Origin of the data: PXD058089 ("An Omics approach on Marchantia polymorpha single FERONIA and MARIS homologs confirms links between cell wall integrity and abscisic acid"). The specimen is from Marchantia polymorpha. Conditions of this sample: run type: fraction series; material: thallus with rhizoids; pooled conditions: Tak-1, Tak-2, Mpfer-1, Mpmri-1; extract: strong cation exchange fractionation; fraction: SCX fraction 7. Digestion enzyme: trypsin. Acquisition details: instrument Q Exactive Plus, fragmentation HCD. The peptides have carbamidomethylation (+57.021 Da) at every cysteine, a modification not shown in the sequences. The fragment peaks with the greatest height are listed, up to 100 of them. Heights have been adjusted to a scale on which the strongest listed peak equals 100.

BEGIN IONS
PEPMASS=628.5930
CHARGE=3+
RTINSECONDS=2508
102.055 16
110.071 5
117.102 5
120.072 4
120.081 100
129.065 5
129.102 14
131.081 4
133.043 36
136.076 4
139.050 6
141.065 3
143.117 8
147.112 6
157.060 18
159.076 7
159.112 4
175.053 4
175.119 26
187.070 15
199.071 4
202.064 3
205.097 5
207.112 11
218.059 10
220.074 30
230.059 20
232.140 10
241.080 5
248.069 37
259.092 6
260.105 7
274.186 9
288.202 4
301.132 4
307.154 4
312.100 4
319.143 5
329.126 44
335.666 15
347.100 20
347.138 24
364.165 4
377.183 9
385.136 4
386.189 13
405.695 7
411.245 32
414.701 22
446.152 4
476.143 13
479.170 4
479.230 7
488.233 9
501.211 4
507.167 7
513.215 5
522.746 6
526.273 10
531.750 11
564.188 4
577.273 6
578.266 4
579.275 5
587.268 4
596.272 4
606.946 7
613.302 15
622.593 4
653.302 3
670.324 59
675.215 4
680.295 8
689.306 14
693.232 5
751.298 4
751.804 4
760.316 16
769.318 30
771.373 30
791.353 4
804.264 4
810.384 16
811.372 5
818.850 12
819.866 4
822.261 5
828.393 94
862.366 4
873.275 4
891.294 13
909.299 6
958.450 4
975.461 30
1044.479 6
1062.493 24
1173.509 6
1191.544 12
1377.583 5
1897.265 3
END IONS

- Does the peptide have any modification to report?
  Negative.

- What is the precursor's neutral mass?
  Applying (m/z − 1.00728) × 3 yields 1882.757 Da.

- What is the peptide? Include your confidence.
    CSVCGEESFGTGSDHVR (confidence 0.99)

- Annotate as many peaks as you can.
  imm. E	102.055
imm. H	110.071
imm. F	120.081
internal-GT-CO	131.081
a1	133.043
internal-GT-H2O	141.065
internal-GT	159.076
y1	175.119
internal-GE	187.070
internal-FG	205.097
internal-CG	218.059
a2	220.074
b2-H2O	230.059
internal-EE-H2O	241.080
b2	248.069
internal-EE	259.092
internal-VC	260.105
y2	274.186
y5++	307.154
a3	319.143
b3-H2O	329.126
y6++	335.666
internal-CGE	347.100
b3	347.138
y7-H2O++	377.183
y7++	386.189
y8-H2O++	405.695
y3	411.245
y8++	414.701
internal-CGEE	476.143
a4	479.170
y9-H2O++	479.230
y9++	488.233
b4	507.167
y14+++	513.215
y10-H2O++	522.746
y4	526.273
y10++	531.750
b5	564.188
y11-H2O++	587.268
y11++	596.272
y5	613.302
parent-H2O+++	622.593
y6-NH3	653.302
y6	670.324
b6-H2O	675.215
y13-H2O++	680.295
y13++	689.306
b6	693.232
y14-H2O++	760.316
y14++	769.318
y7	771.373
b7-H2O	804.264
y8-H2O	810.384
y8-NH3	811.372
y15++	818.850
y8	828.393
y16++	862.366
b8-H2O	891.294
b8	909.299
y9	975.461
y10-H2O	1044.479
y10	1062.493
y11	1191.544